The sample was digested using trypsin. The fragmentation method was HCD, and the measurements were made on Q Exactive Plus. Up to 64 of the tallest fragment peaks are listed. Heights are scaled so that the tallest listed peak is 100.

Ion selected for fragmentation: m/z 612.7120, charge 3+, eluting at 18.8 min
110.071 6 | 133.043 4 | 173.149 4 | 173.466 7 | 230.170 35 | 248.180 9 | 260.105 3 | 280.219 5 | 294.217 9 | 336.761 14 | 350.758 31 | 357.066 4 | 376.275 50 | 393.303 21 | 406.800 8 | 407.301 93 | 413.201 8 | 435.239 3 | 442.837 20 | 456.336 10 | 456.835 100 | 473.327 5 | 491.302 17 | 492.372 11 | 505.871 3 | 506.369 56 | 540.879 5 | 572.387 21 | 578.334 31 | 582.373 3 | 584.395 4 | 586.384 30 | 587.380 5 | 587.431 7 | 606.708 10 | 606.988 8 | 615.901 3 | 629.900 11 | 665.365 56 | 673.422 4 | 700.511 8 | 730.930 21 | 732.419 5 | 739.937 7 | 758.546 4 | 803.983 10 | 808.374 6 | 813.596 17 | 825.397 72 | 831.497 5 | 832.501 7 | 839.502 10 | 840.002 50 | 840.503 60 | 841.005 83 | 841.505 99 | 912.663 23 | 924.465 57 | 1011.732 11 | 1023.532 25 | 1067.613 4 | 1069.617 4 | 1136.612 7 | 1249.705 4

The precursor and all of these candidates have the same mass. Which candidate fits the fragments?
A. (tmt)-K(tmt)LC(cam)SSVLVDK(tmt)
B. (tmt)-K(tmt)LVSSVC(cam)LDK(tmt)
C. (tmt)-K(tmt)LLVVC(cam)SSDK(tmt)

Select C ((tmt)-K(tmt)LLVVC(cam)SSDK(tmt)). Totals of matched b and y ions: 10 for A, 10 for B and 24 for C.

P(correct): 0.99
Peaks accounted for:
y1: 376.275
y2: 491.302
y3: 578.334
y4: 665.365
y5: 825.397
y5(2+): 413.201
y6: 924.465
y7: 1023.532
y8: 1136.612
y9: 1249.705
b1: 587.431
b1(2+): 294.217
b2: 700.511
b2(2+): 350.758
b3: 813.596
b3(2+): 407.301
b4: 912.663
b4(2+): 456.835
b5: 1011.732
b5(2+): 506.369
b6(2+): 586.384
b7(2+): 629.900
b8(2+): 673.422
b9(2+): 730.930
y5-NH3: 808.374
precursor-H2O(3+): 606.708
internal VC(cam): 260.105
immonium C(cam): 133.043
intact tag: 230.170